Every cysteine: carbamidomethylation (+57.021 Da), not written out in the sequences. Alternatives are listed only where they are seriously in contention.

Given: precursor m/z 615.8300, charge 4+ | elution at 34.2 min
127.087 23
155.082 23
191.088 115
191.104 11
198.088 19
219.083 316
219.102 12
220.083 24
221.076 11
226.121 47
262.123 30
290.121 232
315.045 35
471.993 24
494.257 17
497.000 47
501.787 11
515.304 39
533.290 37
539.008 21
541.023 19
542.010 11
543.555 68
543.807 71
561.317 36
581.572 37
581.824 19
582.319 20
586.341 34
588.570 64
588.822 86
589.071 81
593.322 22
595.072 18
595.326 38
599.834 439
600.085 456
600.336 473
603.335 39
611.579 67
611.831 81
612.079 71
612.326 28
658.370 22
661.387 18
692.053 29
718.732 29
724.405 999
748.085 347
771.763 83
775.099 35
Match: M[Oxidation]AAPTSEGRPLKPGQYVKPNFR [90%]
Modified residues: oxidation on M1
Chemical formula: C109H174N32O31S
Precursor mass error: +6.7 ppm
Observed mass: 2459.291 Da
Order not shown by the fragments: S6-E7, G8-R9, P10-K12, P13-V17, P19-R22
Peak assignments: 155.082 b2-CH4SO, 191.088 a2, 219.083 b2, 226.121 b3-CH4SO, 262.123 a3, 290.121 b3, 515.304 y13+++, 533.290 y4, 543.555 y19++++, 543.807 y19++++ M+1, 561.317 y20++++, 586.341 y15+++, 599.834 prec-CH4SO++++, 600.085 prec-CH4SO++++ M+1, 600.336 prec-CH4SO++++ M+2, 603.335 y10++, 611.579 prec-NH3++++, 611.831 prec-NH3++++ M+1, 612.079 prec-NH3++++ M+2, 612.326 prec-NH3++++ M+3, 658.370 y17+++, 661.387 y5, 692.053 y18+++, 724.405 y19+++, 748.085 y20+++, 771.763 y21+++

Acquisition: In terms of species, the sample is from Homo sapiens. Proteins were cut into peptides with trypsin. The method of fragmentation was HCD.